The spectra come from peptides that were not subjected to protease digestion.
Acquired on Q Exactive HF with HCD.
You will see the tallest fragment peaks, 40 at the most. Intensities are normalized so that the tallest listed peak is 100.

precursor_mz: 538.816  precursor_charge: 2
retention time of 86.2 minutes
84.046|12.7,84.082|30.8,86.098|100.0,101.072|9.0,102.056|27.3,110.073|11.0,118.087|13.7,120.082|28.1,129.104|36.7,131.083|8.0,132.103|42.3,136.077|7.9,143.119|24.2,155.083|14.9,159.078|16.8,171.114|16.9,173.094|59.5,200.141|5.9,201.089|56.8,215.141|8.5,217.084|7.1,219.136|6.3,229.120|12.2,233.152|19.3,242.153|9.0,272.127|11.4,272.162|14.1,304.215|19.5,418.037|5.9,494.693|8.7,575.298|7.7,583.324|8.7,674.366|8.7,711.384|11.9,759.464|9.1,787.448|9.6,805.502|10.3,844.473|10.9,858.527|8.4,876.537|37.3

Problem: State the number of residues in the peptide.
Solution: Length: 10 residues.

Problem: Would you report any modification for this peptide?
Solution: Nope.

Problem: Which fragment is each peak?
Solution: y1 = 132.10 | y2 = 233.15 | y7 = 805.50 | y8 = 876.54 | b2 = 201.09 | b3 = 272.13 | b5 = 575.30 | b6 = 674.37 | b7 = 787.45 | b8 = 844.47 | y2-H2O = 215.14 | y3-H2O = 272.16 | y8-H2O = 858.53 | a2 = 173.09 | a7 = 759.46 | internal GT-CO = 131.08 | internal IG-CO = 143.12 | internal GT = 159.08 | internal IG = 171.11 | imm E-H2O = 84.05 | imm L/I = 86.10 | imm E = 102.06 | imm F = 120.08

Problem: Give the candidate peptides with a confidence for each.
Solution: AEAFRVIGTL, secure

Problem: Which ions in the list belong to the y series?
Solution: y1, y2, y7 and y8.

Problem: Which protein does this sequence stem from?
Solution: Ran GTPase-activating protein 1 (RANGAP1, P46060), residues 201 to 210.

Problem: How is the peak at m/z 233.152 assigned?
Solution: That peak, m/z 233.152, is y2: the last 2 residues (TL), charge 1+.

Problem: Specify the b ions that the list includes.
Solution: b2, b3, b5, b6, b7 and b8.